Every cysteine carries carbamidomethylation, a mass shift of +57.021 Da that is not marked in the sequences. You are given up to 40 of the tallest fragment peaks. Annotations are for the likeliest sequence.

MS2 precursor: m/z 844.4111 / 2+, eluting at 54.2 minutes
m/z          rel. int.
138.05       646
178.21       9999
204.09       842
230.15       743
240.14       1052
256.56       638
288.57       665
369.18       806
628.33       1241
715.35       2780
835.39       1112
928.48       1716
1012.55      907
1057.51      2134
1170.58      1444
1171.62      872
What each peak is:
628.33: y5
715.35: y6 +S
928.48: y8 +NV
1057.51: y9 +E
1170.58: y10 +L
240.14: b2-H2O
369.18: b3-H2O
230.15: a2
Possible peptides:
  EKEMLENVSPVCPR - 0.90
Chemical formula: C70H118N20O24S2
Monoisotopic mass: 1686.8069 Da
Precursor mass error: +0.4 ppm
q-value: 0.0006
From protein: Apolipoprotein B-100 (APOB, F7CEU1)
Location: 24-37
Observed mass: 1686.808 Da
Termini: one end was not made by the enzyme
Order not fixed by the main ion series: E1-M4, N7-V8, P10-R14

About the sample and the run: The material is from Macaca mulatta. Proteins were cut into peptides with trypsin. Fragmentation was carried out by HCD, with Orbitrap Fusion Lumos as the instrument.